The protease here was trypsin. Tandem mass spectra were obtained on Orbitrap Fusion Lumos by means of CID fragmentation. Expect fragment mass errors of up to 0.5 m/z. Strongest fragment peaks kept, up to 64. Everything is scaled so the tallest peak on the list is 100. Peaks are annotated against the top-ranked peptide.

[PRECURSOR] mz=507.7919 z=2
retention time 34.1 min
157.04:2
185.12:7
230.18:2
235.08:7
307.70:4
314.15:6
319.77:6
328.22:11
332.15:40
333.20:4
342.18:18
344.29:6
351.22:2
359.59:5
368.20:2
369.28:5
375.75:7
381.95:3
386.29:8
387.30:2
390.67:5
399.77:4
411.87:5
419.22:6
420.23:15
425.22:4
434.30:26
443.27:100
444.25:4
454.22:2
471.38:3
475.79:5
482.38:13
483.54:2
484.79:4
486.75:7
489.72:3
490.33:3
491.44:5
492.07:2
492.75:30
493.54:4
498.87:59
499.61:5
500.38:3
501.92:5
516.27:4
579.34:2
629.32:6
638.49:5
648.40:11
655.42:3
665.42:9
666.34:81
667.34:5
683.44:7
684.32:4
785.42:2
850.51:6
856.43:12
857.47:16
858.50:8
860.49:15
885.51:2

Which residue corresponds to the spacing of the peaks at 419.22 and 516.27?
The interval measures 97.05 and matches proline (P), residue mass 97.05.

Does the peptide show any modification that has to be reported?
Yes; a TMT 6/10/11-plex tag on the N-terminus.

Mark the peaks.
* 235.08 = y2 +SE
* 332.15 = y3 +P
* 419.22 = y4 +S
* 516.27 = y5 +P
* 629.32 = y6 +L
* 386.29 = b1 +(tmt)-R
* 683.44 = b4 +LPS
* 342.18 = b4++
* 434.30 = b6++ +PS
* 314.15 = y3-H2O
* 482.38 = b2-NH3
* 579.34 = b3-NH3
* 665.42 = b4-H2O
* 666.34 = b4-NH3
* 850.51 = b6-NH3
* 471.38 = a2
* 655.42 = a4
* 498.87 = precursor-H2O++
* 387.30 = b1 iso1
* 483.54 = b2-NH3 iso1
* 667.34 = b4-NH3 iso1
* 684.32 = b4 iso1

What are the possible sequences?
  (tmt)-RLPSPSE | 99%

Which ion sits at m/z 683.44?
It is b4 at m/z 683.44: the first 4 residues (RLPS), charge 1+.

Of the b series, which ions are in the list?
b1, b4 and b6.

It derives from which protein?
Iron-sulfur cluster transfer protein NUBPL (NUBPL, Q8TB37), residues 313 to 319; it is shared, with other genes numbering 1.